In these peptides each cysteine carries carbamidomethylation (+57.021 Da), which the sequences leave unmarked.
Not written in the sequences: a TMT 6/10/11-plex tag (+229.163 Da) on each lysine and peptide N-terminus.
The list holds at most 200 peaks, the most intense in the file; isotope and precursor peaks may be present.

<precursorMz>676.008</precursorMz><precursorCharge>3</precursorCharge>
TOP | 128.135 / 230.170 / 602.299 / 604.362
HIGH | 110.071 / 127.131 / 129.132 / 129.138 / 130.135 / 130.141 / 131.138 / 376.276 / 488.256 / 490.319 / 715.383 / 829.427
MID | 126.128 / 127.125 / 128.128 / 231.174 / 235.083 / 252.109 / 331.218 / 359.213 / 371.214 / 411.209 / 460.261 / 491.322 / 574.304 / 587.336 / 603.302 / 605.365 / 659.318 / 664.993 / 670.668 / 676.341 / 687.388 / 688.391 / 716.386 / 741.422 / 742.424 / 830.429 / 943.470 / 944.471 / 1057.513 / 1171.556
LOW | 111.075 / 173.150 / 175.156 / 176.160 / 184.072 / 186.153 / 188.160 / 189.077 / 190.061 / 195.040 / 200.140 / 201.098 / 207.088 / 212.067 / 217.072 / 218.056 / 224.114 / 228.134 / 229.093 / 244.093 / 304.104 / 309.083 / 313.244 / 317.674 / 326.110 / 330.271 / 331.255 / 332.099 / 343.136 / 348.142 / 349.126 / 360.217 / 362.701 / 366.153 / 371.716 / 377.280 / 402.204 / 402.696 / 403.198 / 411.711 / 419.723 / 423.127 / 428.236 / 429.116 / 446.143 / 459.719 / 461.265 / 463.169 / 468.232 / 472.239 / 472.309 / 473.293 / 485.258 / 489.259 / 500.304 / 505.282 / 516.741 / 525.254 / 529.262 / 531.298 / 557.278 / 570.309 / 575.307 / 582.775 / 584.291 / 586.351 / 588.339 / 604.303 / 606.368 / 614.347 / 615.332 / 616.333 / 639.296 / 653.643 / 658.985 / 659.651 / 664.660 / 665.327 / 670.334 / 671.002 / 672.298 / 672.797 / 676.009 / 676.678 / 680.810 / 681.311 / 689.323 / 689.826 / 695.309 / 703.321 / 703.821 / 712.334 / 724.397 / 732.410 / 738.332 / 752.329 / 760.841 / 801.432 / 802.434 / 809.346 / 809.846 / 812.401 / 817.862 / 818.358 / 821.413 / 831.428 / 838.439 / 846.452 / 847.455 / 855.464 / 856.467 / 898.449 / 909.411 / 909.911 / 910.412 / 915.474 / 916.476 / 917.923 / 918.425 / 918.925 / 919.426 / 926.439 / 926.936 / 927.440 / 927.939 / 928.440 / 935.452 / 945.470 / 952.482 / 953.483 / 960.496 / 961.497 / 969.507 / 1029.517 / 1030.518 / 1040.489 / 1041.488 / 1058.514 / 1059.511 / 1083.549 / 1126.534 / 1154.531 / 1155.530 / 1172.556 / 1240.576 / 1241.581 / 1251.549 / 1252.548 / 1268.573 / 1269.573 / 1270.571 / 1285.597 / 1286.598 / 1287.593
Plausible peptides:
* EENINNNNNHNNK (prob. 99%)
Modified residues: only the fixed ones
Chemical formula: C76[13C]8H134N26[15N]2O30
Intensity explained: 79%
Bonds covered: 12 of 12
From protein: Translocon component PTEX150 (PF3D7_1436300, Q8ILA1)
Residues: 496-508
Measured neutral mass: 2025.002 Da
Specificity: one end was not made by the enzyme
Peaks accounted for: imm. H = 110.071 | imm. H M+1 = 111.075 | reporter ion = 126.128 | reporter ion = 127.125 | reporter ion = 127.131 | reporter ion = 128.128 | reporter ion = 128.135 | reporter ion = 129.132 | reporter ion = 129.138 | reporter ion = 130.135 | reporter ion = 130.141 | reporter ion = 131.138 | int(NI-CO) = 200.140 | int(NN-CO) = 201.098 | int(NH-CO) = 224.114 | int(NI) = 228.134 | int(NN) = 229.093 | tag ion = 230.170 | tag ion M+1 = 231.174 | int(EN) = 244.093 | int(NH) = 252.109 | a1 = 331.218 | int(NNN) = 343.136 | b1 = 359.213 | b1 M+1 = 360.217 | y4-NH3²⁺ = 362.701 | int(NNH) = 366.153 | y4²⁺ = 371.214 | y4²⁺ M+1 = 371.716 | y1 = 376.276 | y1 M+1 = 377.280 | y5-NH3²⁺ = 419.723 | y5²⁺ = 428.236 | a2 = 460.261 | a2 M+1 = 461.265 | y2-H2O = 472.309 | y2-NH3 = 473.293 | y6²⁺ = 485.258 | b2 = 488.256 | b2 M+1 = 489.259 | y2 = 490.319 | y2 M+1 = 491.322 | a3 = 574.304 | a3 M+1 = 575.307 | b3-H2O = 584.291 | y3-H2O = 586.351 | y3-NH3 = 587.336 | y3-NH3 M+1 = 588.339 | b3 = 602.299 | b3 M+1 = 603.302 | b3 M+2 = 604.303 | y3 = 604.362 | y3 M+1 = 605.365 | y3 M+2 = 606.368 | p-NH3³⁺ = 670.334 | p³⁺ = 676.009 | a4 = 687.388 | a4 M+1 = 688.391 | b10-NH3²⁺ = 703.321 | b10-NH3²⁺ M+1 = 703.821 | b4 = 715.383 | b4 M+1 = 716.386 | y4-NH3 = 724.397 | y4 = 741.422 | y4 M+1 = 742.424 | a5 = 801.432 | a5 M+1 = 802.434 | b5-NH3 = 812.401 | b5 = 829.427 | b5 M+1 = 830.429 | b5 M+2 = 831.428 | y5-NH3 = 838.439 | y5 = 855.464 | y5 M+1 = 856.467 | a6 = 915.474 | a6 M+1 = 916.476 | b6-NH3 = 926.439 | b6-NH3 M+1 = 927.440 | b6-NH3 M+2 = 928.440 | b6 = 943.470 | b6 M+1 = 944.471 | b6 M+2 = 945.470 | y6-NH3 = 952.482 | y6-NH3 M+1 = 953.483 | y6 = 969.507 | a7 = 1029.517 | a7 M+1 = 1030.518 | b7-NH3 = 1040.489 | b7-NH3 M+1 = 1041.488 | b7 = 1057.513 | b7 M+1 = 1058.514 | b7 M+2 = 1059.511 | y7 = 1083.549 | b8-NH3 = 1154.531 | b8-NH3 M+1 = 1155.530 | b8 = 1171.556 | b8 M+1 = 1172.556 | b9-NH3 = 1268.573 | b9-NH3 M+1 = 1269.573 | b9-NH3 M+2 = 1270.571 | b9 = 1285.597 | b9 M+1 = 1286.598 | b9 M+2 = 1287.593

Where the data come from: The sample analysed here came from Plasmodium falciparum 3D7. Recorded for this sample: strain: 3D7 DiCre PP7-HA:loxP; material: schizonts (saponin-lysed parasite pellet); medium: RPMI 1640 with Albumax II in human erythrocytes; extract: SMOAC phosphopeptide enrichment, basic reversed-phase fractionation; tmt channels: vehicle (DMSO) vs rapamycin-induced PP7 disruption, 5 each; fraction: fraction 4. The protease here was trypsin. Mass spectrometer Orbitrap Eclipse, fragmentation HCD.